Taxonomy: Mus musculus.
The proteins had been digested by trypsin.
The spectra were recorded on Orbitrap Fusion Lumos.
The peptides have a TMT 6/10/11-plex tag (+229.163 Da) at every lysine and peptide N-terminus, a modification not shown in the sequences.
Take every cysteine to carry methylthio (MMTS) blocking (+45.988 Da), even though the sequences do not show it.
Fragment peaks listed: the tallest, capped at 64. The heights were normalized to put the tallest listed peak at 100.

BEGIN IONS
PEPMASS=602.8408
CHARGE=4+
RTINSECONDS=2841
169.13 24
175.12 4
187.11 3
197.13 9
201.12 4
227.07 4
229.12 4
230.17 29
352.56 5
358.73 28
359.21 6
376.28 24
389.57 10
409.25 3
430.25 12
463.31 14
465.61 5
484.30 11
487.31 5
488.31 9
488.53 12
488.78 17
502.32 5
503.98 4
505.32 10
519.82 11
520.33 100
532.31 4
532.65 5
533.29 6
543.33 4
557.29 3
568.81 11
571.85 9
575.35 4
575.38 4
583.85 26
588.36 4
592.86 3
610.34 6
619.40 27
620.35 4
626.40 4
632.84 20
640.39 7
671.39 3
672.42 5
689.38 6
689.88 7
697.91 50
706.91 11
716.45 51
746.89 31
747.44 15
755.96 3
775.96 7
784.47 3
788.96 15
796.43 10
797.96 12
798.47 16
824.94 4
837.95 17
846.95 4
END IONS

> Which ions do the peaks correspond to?
169.13 -> internal PV-CO | 197.13 -> internal PV | 201.12 -> internal VT | 229.12 -> internal ID | 230.17 -> tag ion | 358.73 -> y5++ | 359.21 -> b1 | 376.28 -> y1 | 409.25 -> y6++ | 430.25 -> b2 | 463.31 -> y2 | 484.30 -> b5-H3PO4++ | 502.32 -> y3-H2O | 519.82 -> b6-H3PO4++ | 520.33 -> y3 | 533.29 -> b5++ | 568.81 -> b6++ | 583.85 -> b7-H3PO4++ | 610.34 -> b4-H3PO4 | 619.40 -> y4 | 632.84 -> b7++ | 640.39 -> b8-H3PO4++ | 689.38 -> b8++ | 689.88 -> b8++ isotope | 697.91 -> b9-H3PO4++ | 716.45 -> y5 | 746.89 -> b9++ | 747.44 -> b10-H3PO4++ | 796.43 -> b10++ | 797.96 -> b11-H3PO4++ | 798.47 -> b11-H3PO4++ isotope | 837.95 -> b11-H2O++ | 846.95 -> b11++

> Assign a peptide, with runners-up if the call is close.
1. EAPT[+79.9663]KAQIDVTPVGSK (confidence 99%)

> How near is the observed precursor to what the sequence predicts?
That is an error of +0.4 ppm, since the calculated m/z is 602.8406.